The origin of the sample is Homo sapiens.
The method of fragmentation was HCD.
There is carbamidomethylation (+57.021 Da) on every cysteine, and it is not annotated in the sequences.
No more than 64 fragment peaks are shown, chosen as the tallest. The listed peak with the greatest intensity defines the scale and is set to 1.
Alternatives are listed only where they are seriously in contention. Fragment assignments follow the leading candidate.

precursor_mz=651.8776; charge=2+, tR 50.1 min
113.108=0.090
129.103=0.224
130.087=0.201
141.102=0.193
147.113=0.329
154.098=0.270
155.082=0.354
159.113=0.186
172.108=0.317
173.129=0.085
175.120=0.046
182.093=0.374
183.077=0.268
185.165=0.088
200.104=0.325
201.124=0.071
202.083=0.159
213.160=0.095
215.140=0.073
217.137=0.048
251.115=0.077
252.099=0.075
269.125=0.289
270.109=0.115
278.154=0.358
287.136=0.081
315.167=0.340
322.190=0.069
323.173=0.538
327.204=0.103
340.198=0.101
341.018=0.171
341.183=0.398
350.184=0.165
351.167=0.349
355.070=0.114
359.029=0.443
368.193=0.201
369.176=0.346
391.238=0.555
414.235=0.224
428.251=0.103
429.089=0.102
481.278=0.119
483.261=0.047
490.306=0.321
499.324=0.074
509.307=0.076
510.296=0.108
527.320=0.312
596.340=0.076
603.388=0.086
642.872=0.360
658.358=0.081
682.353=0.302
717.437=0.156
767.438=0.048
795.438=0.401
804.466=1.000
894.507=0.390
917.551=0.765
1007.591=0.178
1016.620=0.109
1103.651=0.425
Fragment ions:
804.466 y7
917.551 y8
391.238 y3
1103.651 y10
795.438 b8-H2O
894.507 b9-H2O
182.093 b2-H2O
642.872 precursor-H2O++
278.154 y2
369.176 b4-NH3
315.167 int(ISN)
147.113 y1
200.104 b2
490.306 y4
172.108 a2
682.353 b7-H2O
269.125 b3-H2O
183.077 b2-NH3
414.235 int(VISN)
129.103 y1-H2O
130.087 y1-NH3
368.193 b4-H2O
1007.591 b10-H2O
202.083 int(SN)
717.437 y6
481.278 b5-H2O
270.109 b3-NH3
1016.620 y9
428.251 int(ISNI)
327.204 int(NIV)
213.160 int(VI)
185.165 int(VI-CO)
603.388 y5
173.129 int(IS-CO)
287.136 b3
201.124 int(IS)
Top candidate: QASVISNIVLMK [99%]
Elemental formula: C57H103N15O17S | Monoisotopic mass: 1301.7377 Da | Error: +2.3 ppm | Backbone bonds with an ion: 10 of 11 | Source protein: Pro-interleukin-16 (IL16, Q14005) | Residues: 210-221 | Observed mass: 1301.741 Da | Order not fixed by the main ion series: Q1-A2